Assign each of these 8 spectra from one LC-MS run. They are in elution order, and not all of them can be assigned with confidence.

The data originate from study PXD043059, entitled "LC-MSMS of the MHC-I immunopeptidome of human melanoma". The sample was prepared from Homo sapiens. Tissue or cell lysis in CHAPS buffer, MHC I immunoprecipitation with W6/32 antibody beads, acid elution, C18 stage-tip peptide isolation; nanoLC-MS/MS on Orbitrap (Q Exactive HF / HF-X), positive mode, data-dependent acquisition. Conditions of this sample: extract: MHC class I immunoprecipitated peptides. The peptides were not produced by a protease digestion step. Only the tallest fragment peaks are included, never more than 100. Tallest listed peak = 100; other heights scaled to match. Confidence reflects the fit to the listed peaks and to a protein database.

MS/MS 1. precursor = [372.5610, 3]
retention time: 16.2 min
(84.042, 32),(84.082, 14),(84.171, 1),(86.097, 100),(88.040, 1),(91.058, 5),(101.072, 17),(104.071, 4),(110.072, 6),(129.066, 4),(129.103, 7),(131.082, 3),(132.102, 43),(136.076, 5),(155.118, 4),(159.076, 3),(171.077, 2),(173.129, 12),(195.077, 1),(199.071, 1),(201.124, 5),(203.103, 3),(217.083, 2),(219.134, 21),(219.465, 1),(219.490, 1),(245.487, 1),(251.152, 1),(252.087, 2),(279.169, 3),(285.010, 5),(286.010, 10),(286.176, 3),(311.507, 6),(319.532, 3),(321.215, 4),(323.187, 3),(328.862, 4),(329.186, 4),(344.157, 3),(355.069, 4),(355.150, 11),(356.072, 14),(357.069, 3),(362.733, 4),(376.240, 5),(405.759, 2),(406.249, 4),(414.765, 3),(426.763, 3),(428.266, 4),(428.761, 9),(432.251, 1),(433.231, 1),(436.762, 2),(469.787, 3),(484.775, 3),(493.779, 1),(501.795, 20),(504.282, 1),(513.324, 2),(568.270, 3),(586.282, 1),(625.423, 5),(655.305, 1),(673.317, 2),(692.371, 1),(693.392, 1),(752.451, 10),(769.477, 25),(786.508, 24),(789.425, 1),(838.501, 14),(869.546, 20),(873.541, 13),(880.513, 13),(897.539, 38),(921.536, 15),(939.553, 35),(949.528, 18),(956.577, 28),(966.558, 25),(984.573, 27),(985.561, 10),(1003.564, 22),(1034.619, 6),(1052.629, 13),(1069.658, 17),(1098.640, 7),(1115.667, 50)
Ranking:
- RLRSKQQSL, probability 99%
Fragment matches:
  132.102 y1 +L
  219.134 y2 +S
  513.324 b4
  321.215 b5(2+) +K
  769.477 b6 +Q
  897.539 b7 +Q
  984.573 b8 +S
  201.124 y2-H2O
  329.186 y3-H2O
  752.451 b6-NH3
  376.240 b6-H2O(2+)
  880.513 b7-NH3
  966.558 b8-H2O
  869.546 a7
  956.577 a8
  1115.667 p
  344.157 internal QQS
  84.082 immonium K-NH3
  86.097 immonium L/I
  101.072 immonium Q

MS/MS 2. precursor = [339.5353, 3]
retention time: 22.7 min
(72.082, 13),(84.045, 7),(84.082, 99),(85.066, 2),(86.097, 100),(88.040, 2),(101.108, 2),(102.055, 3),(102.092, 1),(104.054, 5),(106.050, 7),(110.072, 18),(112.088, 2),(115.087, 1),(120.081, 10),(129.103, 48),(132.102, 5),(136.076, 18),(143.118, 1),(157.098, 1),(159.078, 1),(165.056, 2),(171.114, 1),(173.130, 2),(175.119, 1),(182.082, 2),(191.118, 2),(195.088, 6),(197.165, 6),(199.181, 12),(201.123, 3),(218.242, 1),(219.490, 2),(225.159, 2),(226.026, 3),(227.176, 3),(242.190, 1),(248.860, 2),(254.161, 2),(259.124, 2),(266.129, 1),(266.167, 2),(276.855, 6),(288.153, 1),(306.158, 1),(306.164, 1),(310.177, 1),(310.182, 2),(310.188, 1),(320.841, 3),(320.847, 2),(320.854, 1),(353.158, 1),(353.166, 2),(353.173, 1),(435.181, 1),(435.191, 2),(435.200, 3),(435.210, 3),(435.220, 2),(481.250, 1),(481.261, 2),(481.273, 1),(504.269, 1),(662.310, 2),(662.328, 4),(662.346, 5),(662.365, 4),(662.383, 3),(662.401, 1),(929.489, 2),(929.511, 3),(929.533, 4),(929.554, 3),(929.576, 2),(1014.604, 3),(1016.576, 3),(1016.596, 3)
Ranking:
- KIISAGHKY, probability 99%
Fragment matches:
  182.082 y1 +Y
  310.177 y2 +K
  504.269 y4 +GH
  288.153 y5(2+) +A
  662.328 y6 +S
  242.190 b2 +KI
  225.159 b2-NH3
  101.108 a1
  1016.596 p
  353.158 internal SAGH
  84.082 immonium K-NH3
  86.097 immonium L/I
  110.072 immonium H
  136.076 immonium Y

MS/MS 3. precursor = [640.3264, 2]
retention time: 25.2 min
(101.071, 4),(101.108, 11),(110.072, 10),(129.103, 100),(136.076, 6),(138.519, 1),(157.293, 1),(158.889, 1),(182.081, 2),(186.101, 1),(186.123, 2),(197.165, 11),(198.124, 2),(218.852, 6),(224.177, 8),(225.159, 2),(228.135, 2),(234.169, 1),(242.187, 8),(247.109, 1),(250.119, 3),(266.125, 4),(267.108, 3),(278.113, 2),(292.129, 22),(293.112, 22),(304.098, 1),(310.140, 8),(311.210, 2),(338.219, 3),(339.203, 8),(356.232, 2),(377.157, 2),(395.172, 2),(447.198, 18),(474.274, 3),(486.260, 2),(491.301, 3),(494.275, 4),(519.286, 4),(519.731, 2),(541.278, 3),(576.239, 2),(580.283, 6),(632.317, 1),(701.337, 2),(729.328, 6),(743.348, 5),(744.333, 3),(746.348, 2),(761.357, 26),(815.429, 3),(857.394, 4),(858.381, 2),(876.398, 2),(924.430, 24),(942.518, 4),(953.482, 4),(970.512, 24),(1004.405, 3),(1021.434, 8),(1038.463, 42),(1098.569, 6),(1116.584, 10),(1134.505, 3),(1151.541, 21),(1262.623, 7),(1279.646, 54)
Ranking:
- KLNYGKEHQY, probability 99%
Fragment matches:
  182.081 y1 +Y
  310.140 y2 +Q
  447.198 y3 +H
  576.239 y4 +E
  761.357 y6 +GK
  924.430 y7 +Y
  1038.463 y8 +N
  519.731 y8(2+)
  1151.541 y9 +L
  242.187 b2 +KL
  356.232 b3 +N
  519.286 b4 +Y
  970.512 b8
  1098.569 b9 +Q
  292.129 y2-H2O
  293.112 y2-NH3
  743.348 y6-H2O
  744.333 y6-NH3
  1021.434 y8-NH3
  1134.505 y9-NH3
  224.177 b2-H2O
  225.159 b2-NH3
  338.219 b3-H2O
  339.203 b3-NH3
  815.429 b7-H2O
  953.482 b8-NH3
  541.278 b9-NH3(2+)
  101.108 a1
  491.301 a4
  942.518 a8
  1279.646 p
  186.123 internal GK
  228.135 internal LN
  250.119 internal NY-CO
  266.125 internal HQ
  267.108 internal EH
  278.113 internal NY
  101.071 immonium Q
  110.072 immonium H
  136.076 immonium Y

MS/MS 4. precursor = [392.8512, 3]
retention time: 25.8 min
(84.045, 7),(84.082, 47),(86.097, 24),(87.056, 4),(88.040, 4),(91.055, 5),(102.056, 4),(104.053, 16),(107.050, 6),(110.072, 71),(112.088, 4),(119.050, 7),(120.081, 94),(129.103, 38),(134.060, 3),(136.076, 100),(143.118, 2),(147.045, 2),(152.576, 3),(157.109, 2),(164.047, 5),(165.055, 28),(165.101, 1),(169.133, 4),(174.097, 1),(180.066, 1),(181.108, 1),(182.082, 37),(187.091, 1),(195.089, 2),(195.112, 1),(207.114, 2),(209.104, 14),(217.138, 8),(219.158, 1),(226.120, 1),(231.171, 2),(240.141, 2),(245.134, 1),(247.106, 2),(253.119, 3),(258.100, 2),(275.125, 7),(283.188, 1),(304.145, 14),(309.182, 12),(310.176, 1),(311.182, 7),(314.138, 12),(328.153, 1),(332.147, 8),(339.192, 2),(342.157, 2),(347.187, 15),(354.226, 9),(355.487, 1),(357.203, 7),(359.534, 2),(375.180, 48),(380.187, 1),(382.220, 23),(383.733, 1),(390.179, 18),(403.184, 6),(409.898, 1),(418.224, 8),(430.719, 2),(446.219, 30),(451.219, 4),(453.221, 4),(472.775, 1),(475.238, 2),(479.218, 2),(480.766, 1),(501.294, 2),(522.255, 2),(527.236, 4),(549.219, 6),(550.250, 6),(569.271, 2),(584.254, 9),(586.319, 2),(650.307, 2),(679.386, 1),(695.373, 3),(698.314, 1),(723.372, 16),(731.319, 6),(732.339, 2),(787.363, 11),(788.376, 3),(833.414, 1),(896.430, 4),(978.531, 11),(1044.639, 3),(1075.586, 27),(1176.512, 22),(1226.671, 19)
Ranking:
- RM[Oxidation]AAFGHHAY, probability 99%
Fragment matches:
  182.082 y1 +Y
  253.119 y2 +A
  390.179 y3 +H
  527.236 y4 +H
  584.254 y5 +G
  731.319 y6 +F
  304.145 b2 +RM[Oxidation]
  152.576 b2(2+)
  375.180 b3 +A
  446.219 b4 +A
  650.307 b6 +FG
  787.363 b7 +H
  311.182 b3-CH4SO
  382.220 b4-CH4SO
  723.372 b7-CH4SO
  347.187 a3
  418.224 a4
  181.108 internal HA-CO
  195.089 internal GH
  209.104 internal HA
  275.125 internal HH
  332.147 internal GHH
  342.157 internal FGH
  403.184 internal GHHA
  479.218 internal FGHH
  104.053 immonium M
  110.072 immonium H
  112.088 immonium R-NH3
  120.081 immonium F
  136.076 immonium Y

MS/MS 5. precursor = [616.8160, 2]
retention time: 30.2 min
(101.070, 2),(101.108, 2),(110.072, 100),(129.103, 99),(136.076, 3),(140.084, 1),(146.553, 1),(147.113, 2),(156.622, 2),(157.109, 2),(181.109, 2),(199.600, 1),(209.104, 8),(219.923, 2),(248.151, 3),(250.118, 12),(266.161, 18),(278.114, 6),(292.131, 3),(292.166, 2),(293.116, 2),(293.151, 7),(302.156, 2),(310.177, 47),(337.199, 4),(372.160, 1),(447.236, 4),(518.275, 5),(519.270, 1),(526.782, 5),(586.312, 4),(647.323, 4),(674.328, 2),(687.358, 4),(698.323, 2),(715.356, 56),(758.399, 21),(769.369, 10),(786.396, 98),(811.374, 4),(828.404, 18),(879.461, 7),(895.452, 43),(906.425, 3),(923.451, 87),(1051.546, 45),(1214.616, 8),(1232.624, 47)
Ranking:
- RMQGLEAHKY, probability 99%
Fragment matches:
  310.177 y2 +KY
  447.236 y3 +H
  518.275 y4 +A
  647.323 y5 +E
  586.312 b5
  715.356 b6 +E
  786.396 b7 +A
  923.451 b8 +H
  1051.546 b9 +K
  292.166 y2-H2O
  293.151 y2-NH3
  698.323 b6-NH3
  769.369 b7-NH3
  906.425 b8-NH3
  687.358 a6
  758.399 a7
  1232.624 p
  181.109 internal AH-CO
  209.104 internal AH
  266.161 internal HK
  337.199 internal AHK
  101.070 immonium Q
  101.108 immonium K
  110.072 immonium H
  136.076 immonium Y

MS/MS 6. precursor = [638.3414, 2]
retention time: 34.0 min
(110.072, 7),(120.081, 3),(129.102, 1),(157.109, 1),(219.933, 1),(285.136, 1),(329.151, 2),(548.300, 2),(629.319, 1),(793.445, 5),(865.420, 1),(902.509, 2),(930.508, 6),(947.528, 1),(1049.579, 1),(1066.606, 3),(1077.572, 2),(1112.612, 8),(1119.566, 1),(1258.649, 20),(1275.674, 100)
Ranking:
- RAQLRGQHFY, probability 60%
Fragment matches:
  329.151 y2 +FY
  1119.566 y9
  947.528 b8
  793.445 b7-NH3
  930.508 b8-NH3
  1077.572 b9-NH3
  1275.674 p
  110.072 immonium H
  120.081 immonium F

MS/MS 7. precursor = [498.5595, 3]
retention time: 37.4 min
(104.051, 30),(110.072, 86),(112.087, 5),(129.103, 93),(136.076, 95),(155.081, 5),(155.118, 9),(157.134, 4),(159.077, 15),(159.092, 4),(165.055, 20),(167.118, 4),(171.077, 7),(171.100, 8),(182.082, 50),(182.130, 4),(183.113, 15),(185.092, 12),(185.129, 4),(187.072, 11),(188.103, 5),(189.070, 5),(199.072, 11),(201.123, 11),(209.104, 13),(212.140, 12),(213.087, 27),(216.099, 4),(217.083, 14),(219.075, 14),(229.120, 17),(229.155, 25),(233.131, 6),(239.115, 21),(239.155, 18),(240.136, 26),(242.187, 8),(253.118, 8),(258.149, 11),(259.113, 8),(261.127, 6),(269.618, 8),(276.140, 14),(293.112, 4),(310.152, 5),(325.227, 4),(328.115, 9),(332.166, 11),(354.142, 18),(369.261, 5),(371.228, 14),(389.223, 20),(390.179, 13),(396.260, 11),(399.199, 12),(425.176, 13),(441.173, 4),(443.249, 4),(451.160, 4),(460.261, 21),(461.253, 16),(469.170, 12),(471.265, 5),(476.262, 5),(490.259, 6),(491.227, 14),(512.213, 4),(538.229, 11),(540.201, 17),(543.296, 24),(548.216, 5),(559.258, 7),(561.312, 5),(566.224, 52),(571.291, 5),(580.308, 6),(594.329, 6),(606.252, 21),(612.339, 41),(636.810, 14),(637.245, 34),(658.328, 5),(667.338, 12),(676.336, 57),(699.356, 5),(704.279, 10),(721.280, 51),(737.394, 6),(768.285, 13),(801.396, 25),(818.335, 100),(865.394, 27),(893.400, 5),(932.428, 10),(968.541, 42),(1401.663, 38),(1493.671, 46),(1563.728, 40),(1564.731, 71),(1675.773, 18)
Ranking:
- KM[Oxidation]IATDPDDTHAY, probability 99%
Fragment matches:
  182.082 y1 +Y
  253.118 y2 +A
  390.179 y3 +H
  491.227 y4 +T
  606.252 y5 +D
  721.280 y6 +D
  818.335 y7 +P
  276.140 b2 +KM[Oxidation]
  389.223 b3 +I
  460.261 b4 +A
  561.312 b5 +T
  676.336 b6 +D
  212.140 b2-CH4SO
  259.113 b2-NH3
  325.227 b3-CH4SO
  396.260 b4-CH4SO
  543.296 b5-H2O
  612.339 b6-CH4SO
  658.328 b6-H2O
  1493.671 p
  310.152 internal THA
  328.115 internal DPD
  332.166 internal M[Oxidation]IA
  354.142 internal DTH
  425.176 internal DTHA
  469.170 internal DDTH
  566.224 internal PDDTH
  104.051 immonium M
  110.072 immonium H
  136.076 immonium Y

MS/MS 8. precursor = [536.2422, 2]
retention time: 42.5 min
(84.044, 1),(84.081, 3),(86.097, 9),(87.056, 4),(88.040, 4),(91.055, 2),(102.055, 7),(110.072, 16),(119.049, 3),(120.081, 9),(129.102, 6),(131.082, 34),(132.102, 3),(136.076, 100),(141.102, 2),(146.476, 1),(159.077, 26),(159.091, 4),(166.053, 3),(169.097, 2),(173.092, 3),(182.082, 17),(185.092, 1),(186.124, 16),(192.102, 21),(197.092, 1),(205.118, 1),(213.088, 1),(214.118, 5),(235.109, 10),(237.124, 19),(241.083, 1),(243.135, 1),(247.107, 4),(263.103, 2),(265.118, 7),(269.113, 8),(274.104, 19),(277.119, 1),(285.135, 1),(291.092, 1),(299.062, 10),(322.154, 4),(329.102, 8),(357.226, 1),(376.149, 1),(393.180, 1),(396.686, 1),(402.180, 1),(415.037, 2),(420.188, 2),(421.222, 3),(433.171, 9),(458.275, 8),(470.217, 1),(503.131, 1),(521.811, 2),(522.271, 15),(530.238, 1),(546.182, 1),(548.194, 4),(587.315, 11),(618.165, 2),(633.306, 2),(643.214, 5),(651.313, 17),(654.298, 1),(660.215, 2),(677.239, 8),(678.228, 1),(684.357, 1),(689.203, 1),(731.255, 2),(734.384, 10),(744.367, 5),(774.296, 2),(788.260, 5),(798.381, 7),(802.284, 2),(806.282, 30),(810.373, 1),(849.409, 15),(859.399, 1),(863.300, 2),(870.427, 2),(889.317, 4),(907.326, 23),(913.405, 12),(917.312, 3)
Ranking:
- SADFETVRM[Oxidation], probability 99%
Fragment matches:
  166.053 y1 +M[Oxidation]
  322.154 y2 +R
  421.222 y3 +V
  522.271 y4 +T
  651.313 y5 +E
  798.381 y6 +F
  913.405 y7 +D
  159.077 b2 +SA
  274.104 b3 +D
  357.226 y3-CH4SO
  458.275 y4-CH4SO
  587.315 y5-CH4SO
  633.306 y5-H2O
  734.384 y6-CH4SO
  849.409 y7-CH4SO
  131.082 a2
  84.044 immonium E-H2O
  88.040 immonium D
  102.055 immonium E
  120.081 immonium F